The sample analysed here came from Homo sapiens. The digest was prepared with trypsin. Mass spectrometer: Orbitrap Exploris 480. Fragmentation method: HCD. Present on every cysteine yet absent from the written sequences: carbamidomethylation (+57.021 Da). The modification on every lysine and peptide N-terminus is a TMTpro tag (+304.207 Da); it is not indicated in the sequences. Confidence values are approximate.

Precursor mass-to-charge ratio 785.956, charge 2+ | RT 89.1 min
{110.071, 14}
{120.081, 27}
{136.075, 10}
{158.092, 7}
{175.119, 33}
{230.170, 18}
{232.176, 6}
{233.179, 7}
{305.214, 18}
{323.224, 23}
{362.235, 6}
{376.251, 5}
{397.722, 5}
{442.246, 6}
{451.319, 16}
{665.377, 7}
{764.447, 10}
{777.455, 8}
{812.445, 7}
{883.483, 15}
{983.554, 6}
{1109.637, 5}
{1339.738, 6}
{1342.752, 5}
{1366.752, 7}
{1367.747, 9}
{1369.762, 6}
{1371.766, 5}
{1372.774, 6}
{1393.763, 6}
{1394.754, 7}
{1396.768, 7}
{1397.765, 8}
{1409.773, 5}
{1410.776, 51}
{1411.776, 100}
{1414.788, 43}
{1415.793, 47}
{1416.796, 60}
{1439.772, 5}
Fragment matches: 120.081 imm F | 158.092 y1-NH3 | 175.119 y1 | 305.214 whole tag | 362.235 b1 | 665.377 b4 | 812.445 b5 | 883.483 b6
Top candidate: GTTTFAVTSILR 85%; alternatively other 15%
Mods: only the fixed ones; Explained intensity: 19%; From protein: Immunoglobulin heavy constant alpha 1 (IGHA1, P01876); Organism: Homo sapiens; Precursor neutral mass: 1569.897 Da; Peptide ends: one end was not made by the enzyme